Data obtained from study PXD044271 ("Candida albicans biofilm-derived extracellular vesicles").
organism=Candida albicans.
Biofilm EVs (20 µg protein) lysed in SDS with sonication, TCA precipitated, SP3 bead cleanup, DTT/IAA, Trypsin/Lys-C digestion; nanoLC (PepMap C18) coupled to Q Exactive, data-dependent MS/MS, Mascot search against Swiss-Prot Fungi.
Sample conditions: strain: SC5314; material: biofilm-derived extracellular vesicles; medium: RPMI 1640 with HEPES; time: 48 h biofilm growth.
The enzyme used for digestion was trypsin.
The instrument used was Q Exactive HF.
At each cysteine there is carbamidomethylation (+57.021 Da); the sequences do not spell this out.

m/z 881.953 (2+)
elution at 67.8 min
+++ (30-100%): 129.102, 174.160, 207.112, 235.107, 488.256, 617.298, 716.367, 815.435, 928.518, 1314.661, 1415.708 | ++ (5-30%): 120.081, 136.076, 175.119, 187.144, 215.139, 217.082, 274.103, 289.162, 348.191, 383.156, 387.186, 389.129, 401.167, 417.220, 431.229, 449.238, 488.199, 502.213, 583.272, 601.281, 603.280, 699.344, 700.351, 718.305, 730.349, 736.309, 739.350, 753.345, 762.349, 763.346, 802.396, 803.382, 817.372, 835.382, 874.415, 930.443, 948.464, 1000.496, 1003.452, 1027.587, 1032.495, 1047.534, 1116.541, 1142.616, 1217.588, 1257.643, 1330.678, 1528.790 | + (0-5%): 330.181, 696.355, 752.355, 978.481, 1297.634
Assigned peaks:
- y1, 175.119
- y2, 289.162
- y3, 417.220
- y4, 488.256
- y5, 617.298
- y6, 716.367
- y7, 815.435
- y8, 928.518
- y9, 1027.587
- y10, 1142.616
- y11, 1257.643
- y12, 1314.661
- y13, 1415.708
- y14, 1528.790
- b2, 235.107
- b3, 348.191
- b4, 449.238
- b7, 736.309
- b8, 835.382
- b9, 948.464
- b10, 1047.534
- y6-NH3, 699.344
- y12-NH3, 1297.634
- b3-H2O, 330.181
- b4-H2O, 431.229
- b6-H2O, 603.280
- b7-H2O, 718.305
- b8-H2O, 817.372
- a2, 207.112
- int(LT-CO), 187.144
- int(LT), 215.139
- int(TGD), 274.103
- int(LTGD), 387.186
- int(TGDD), 389.129
- imm(F), 120.081
Potential peptides: {"SFLTGDDVLVVEAQNR": 0.99}
Chemical formula: C76H123N21O27 | Intensity explained: 73% | Protein match: Corticosteroid-binding protein (CBP1, P31225) | Location: 29-44 | Observed mass: 1761.891 Da | Order not fixed by the main ion series: S1-F2